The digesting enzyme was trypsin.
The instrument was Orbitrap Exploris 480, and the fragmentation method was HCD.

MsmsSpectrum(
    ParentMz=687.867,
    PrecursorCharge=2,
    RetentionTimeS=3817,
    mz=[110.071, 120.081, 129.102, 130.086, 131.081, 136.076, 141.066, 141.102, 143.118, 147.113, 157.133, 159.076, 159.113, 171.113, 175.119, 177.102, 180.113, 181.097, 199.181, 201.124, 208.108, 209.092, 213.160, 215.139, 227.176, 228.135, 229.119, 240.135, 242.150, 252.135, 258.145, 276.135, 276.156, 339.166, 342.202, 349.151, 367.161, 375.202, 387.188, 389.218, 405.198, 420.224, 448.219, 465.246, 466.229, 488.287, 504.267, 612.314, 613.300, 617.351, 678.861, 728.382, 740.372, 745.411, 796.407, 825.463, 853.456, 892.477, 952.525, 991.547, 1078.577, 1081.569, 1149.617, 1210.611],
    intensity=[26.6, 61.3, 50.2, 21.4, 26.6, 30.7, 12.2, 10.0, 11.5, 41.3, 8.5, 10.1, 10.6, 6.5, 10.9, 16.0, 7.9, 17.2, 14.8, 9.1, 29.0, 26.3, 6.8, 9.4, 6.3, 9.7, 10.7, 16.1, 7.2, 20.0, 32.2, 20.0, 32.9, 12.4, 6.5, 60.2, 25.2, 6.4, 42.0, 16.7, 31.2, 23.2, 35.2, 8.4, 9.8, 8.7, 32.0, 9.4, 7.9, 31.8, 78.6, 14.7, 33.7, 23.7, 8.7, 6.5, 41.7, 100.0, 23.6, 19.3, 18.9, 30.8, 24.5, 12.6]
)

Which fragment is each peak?
147.113 (y1) | 276.156 (y2) | 405.198 (y3) | 504.267 (y4) | 617.351 (y5) | 745.411 (y6) | 892.477 (y7) | 991.547 (y8) | 1078.577 (y9) | 1149.617 (y10) | 129.102 (y1-H2O) | 130.086 (y1-NH3) | 258.145 (y2-H2O) | 387.188 (y3-H2O) | 728.382 (y6-NH3) | 208.108 (b2-H2O) | 209.092 (b2-NH3) | 367.161 (b4-NH3) | 465.246 (b5-H2O) | 466.229 (b5-NH3) | 612.314 (b6-H2O) | 613.300 (b6-NH3) | 740.372 (b7-H2O) | 853.456 (b8-H2O) | 952.525 (b9-H2O) | 1081.569 (b10-H2O) | 1210.611 (b11-H2O) | 678.861 (p-H2O²⁺) | 131.081 (int(AS-CO)) | 141.066 (int(AS-H2O)) | 159.076 (int(AS)) | 201.124 (int(VE-CO)) | 213.160 (int(LV)) | 229.119 (int(VE)) | 242.150 (int(QL)) | 276.135 (int(FQ)) | 342.202 (int(LVE)) | 375.202 (int(VFQ)) | 389.218 (int(FQL)) | 488.287 (int(VFQL)) | 120.081 (imm. F)

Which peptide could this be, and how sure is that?
QPASVFQLVEEK (0.99)

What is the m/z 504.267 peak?
The signal at m/z 504.267 corresponds to y4, namely the last 4 residues (VEEK), charge 1+.

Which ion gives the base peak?
The peak at m/z 892.477 is assigned to y7, which represents the last 7 residues (FQLVEEK), charge 1+.

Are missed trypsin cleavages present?
It has none.